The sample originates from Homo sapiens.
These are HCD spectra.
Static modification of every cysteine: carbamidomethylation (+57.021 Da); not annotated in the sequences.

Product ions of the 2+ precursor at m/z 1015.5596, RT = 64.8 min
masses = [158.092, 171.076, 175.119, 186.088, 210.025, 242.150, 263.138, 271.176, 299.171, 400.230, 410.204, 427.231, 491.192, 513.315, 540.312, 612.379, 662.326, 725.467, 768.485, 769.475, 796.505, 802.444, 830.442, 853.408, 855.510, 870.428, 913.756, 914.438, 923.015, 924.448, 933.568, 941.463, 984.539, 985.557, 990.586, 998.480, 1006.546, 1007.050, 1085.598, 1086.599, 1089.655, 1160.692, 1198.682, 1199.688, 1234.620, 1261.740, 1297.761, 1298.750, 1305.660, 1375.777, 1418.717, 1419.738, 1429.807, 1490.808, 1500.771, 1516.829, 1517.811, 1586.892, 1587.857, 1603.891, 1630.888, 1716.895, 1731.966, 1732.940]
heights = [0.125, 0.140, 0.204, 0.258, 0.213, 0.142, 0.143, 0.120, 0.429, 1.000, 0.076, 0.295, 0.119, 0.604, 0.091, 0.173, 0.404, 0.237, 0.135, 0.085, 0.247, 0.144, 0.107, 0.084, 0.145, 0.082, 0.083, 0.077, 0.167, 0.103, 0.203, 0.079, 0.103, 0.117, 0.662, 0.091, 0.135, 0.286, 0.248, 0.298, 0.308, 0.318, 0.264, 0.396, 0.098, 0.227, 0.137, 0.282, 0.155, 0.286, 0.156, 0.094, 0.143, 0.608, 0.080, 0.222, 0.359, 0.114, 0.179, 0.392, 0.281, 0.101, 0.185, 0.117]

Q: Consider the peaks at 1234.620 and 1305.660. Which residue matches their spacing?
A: The interval measures 71.040 and matches alanine (A), residue mass 71.037.

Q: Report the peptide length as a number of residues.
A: It contains 20 residues.

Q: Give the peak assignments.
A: 175.119 -> y1, 400.230 -> y4, 513.315 -> y5, 612.379 -> y6, 725.467 -> y7, 796.505 -> y8, 933.568 -> y9, 990.586 -> y10, 1089.655 -> y11, 1160.692 -> y12, 1261.740 -> y13, 1375.777 -> y14, 1490.808 -> y15, 1603.891 -> y16, 802.444 -> y16^2, 1731.966 -> y17, 923.015 -> y18^2, 186.088 -> b2, 299.171 -> b3, 427.231 -> b4, 540.312 -> b5, 870.428 -> b8, 941.463 -> b9, 1234.620 -> b12, 1305.660 -> b13, 1517.811 -> b15, 1630.888 -> b16, 410.204 -> b4-17, 853.408 -> b8-17, 924.448 -> b9-17, 1500.771 -> b15-17, 158.092 -> a2, 271.176 -> a3, 1006.546 -> p-18^2, 1007.050 -> p-17^2, 242.150 -> internal LQ

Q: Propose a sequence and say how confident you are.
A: NALQIN[+0.9840]NTAVGHALVLPAGR
Assignment confidence: probable, 95%

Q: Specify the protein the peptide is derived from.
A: Collagen alpha-3(VI) chain (COL6A3, P12111), residues 2553 to 2572.

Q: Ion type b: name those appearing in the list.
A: b2, b3, b4, b5, b8, b9, b12, b13, b15 and b16.

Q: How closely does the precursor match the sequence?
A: The theoretical m/z is 1015.5607, which gives an error of -1.1 ppm.

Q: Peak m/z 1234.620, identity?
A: m/z 1234.620 is assigned as b12, that is, the first 12 residues (NALQINNTAVGH), charge 1+.